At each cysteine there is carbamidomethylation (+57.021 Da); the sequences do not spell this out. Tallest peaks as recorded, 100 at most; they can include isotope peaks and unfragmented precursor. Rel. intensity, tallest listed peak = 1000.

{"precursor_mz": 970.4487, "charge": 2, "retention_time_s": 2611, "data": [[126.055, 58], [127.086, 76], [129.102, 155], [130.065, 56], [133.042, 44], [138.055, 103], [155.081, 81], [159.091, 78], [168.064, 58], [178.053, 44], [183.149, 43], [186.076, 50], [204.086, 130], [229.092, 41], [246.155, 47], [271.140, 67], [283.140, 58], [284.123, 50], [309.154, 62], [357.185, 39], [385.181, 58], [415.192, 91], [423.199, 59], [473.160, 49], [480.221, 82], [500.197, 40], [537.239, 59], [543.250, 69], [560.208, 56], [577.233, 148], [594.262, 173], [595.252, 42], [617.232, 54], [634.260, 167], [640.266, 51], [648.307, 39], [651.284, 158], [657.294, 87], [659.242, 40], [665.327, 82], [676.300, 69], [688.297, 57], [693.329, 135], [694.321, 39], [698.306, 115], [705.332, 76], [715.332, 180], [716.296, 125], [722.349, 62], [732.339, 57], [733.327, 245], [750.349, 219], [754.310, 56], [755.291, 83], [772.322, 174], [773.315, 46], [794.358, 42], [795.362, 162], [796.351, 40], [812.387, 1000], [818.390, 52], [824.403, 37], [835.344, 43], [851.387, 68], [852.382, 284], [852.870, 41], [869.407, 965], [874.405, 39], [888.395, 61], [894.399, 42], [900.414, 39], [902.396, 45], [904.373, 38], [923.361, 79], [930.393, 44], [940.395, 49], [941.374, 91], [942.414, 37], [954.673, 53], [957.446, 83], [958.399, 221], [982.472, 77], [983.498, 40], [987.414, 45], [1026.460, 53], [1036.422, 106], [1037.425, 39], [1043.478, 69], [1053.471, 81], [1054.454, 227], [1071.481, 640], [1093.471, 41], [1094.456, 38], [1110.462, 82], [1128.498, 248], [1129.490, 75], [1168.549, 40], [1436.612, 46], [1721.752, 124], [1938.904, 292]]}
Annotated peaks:
y_7: 715.332
y_8: 812.387
y_9: 869.407
b_4: 415.192
b_5: 543.250
b_6: 657.294
b_7: 772.322
b_8: 958.399
b_9: 1071.481
b_10: 1128.498
b_16: 1721.752
y_7-NH3: 698.306
y_8-NH3: 795.362
y_9-NH3: 852.382
b_3-NH3: 283.140
b_6-NH3: 640.266
b_7-H2O: 754.310
b_7-NH3: 755.291
b_8-H2O: 940.395
b_8-NH3: 941.374
b_9-H2O: 1053.471
b_9-NH3: 1054.454
b_16-NH3(2+): 852.870
b_17-NH3(2+): 902.396
int GP-CO: 127.086
int GP: 155.081
int NN: 229.092
int NGV: 271.140
int PPN: 309.154
int NNGV: 385.181
int PPNN: 423.199
int DQND: 473.160
int PPNNN: 537.239
int PPNNNG: 594.262
imm. W: 159.091
Call: NGKDQNDWIGPPNNNGVT
ID confidence: almost certain, 99%
Modified residues: none
Chemical formula: C81H122N26O30
Calculated mass: 1938.8820 Da
Precursor error: +0.4 ppm
Intensity explained: 56%
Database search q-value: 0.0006
Neutral mass: 1938.883 Da

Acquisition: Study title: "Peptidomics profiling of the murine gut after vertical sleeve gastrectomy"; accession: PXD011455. Sample species: Mus musculus. The sample: extract: 80% acetonitrile supernatant, HLB solid phase extraction, reduced and alkylated peptides. Proteolytic digestion was not part of the sample preparation. Tandem mass spectra were obtained on Q Exactive.